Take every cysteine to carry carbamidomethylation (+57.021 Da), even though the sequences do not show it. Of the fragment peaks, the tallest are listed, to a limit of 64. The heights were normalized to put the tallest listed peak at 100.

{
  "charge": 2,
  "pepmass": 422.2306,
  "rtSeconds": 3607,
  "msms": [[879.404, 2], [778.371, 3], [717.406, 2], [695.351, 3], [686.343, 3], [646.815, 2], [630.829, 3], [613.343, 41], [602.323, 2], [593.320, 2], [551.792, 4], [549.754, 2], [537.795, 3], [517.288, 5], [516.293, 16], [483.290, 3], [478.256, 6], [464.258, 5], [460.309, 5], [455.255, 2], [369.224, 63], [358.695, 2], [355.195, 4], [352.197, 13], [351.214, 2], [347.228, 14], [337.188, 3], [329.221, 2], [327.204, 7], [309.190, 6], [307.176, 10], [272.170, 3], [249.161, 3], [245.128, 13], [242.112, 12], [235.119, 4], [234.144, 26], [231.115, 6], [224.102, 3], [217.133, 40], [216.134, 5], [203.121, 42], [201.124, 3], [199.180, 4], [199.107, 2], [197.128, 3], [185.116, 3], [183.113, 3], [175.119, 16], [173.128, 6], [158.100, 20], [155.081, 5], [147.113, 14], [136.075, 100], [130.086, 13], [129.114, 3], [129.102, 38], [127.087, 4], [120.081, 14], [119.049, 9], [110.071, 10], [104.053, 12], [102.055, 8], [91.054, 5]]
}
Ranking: {"MVPFPPR": "very strong"}
Precursor error: -0.7 ppm | Matched intensity: 35% | Backbone bonds with an ion: 5 of 6 | Species: Cupriavidus metallidurans | Measured neutral mass: 842.447 Da | Order taken from the database: M1-V2
Marked peaks: Imm-M at 104.053; Imm-F at 120.081; Imm-R at 129.114; y1+ at 175.119; a2+ at 203.121; b2+ at 231.115; y2+ at 272.170; y5++ at 307.176; y3-H2O+ at 351.214; y3-NH3+ at 352.197; y3+ at 369.224; y4+ at 516.293; y5+ at 613.343

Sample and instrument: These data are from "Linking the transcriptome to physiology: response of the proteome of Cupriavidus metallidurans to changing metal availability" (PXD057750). The sample originates from Cupriavidus metallidurans CH34. Digestion was done with trypsin. The fragmentation method was HCD, and the measurements were made on Orbitrap Exploris 480.